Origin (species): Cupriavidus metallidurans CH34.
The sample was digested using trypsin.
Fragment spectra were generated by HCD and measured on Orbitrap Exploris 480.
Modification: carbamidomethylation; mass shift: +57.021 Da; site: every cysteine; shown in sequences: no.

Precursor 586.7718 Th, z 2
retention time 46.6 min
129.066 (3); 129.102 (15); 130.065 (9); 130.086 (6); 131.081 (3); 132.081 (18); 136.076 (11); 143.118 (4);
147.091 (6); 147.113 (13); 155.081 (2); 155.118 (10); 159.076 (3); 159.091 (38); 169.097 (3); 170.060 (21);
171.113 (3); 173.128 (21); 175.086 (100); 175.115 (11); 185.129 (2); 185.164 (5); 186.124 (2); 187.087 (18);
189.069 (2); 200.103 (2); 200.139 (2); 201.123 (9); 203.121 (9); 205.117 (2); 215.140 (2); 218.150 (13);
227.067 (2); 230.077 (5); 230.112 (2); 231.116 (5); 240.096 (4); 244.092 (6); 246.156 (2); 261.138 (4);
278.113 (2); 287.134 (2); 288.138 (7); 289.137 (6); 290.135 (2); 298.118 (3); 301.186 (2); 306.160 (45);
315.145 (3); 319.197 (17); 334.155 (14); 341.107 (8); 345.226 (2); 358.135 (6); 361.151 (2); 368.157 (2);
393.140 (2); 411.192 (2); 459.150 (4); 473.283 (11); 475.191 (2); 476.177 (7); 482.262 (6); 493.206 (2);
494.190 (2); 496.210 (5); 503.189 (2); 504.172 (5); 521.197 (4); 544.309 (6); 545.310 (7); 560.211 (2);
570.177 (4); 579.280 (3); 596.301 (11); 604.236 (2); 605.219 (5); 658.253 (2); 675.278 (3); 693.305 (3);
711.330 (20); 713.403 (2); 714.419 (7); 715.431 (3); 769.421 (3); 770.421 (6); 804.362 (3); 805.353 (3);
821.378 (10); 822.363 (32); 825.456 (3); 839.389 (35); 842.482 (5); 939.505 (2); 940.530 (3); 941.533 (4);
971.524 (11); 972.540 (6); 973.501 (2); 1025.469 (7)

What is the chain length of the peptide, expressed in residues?
It contains 9 residues.

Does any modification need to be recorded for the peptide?
No modifications to list.

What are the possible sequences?
FWQDNYTAK
Certainty: 99%

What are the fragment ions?
* 147.113 = y1
* 218.150 = y2
* 319.197 = y3
* 482.262 = y4
* 596.301 = y5
* 711.330 = y6
* 839.389 = y7
* 1025.469 = y8
* 334.155 = b2
* 129.102 = y1-H2O
* 130.086 = y1-NH3
* 200.139 = y2-H2O
* 201.123 = y2-NH3
* 301.186 = y3-H2O
* 579.280 = y5-NH3
* 821.378 = y7-H2O
* 822.363 = y7-NH3
* 411.192 = y7-H2O++
* 560.211 = b4-NH3
* 306.160 = a2
* 358.135 = int(QDN)
* 393.140 = int(DNY)
* 494.190 = int(DNYT)
* 521.197 = int(QDNY)
* 136.076 = immonium Y
* 159.091 = immonium W